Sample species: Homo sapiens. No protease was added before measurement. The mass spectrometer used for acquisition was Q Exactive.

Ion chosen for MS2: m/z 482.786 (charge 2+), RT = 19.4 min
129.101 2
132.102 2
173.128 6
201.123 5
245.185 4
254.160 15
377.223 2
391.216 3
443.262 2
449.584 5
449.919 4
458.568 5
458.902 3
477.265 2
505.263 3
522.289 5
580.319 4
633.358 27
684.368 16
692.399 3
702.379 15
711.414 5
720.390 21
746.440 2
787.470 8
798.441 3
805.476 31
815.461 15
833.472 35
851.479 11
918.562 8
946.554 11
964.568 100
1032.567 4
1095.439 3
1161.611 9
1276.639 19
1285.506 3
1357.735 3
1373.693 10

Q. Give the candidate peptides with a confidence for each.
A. RPHGGKSLL
Reliability: firm

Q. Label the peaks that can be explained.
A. 964.57: p, 833.47: b8, 805.48: a8, 633.36: b6, 720.39: b7, 254.16: b2, 815.46: b8-H2O, 702.38: b7-H2O, 711.41: y7, 245.19: y2, 391.22: b3, 505.26: b5, 692.40: a7, 132.10: y1, 477.27: a5

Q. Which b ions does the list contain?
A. b2, b3, b5, b6, b7 and b8.

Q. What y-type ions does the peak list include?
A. y1, y2 and y7.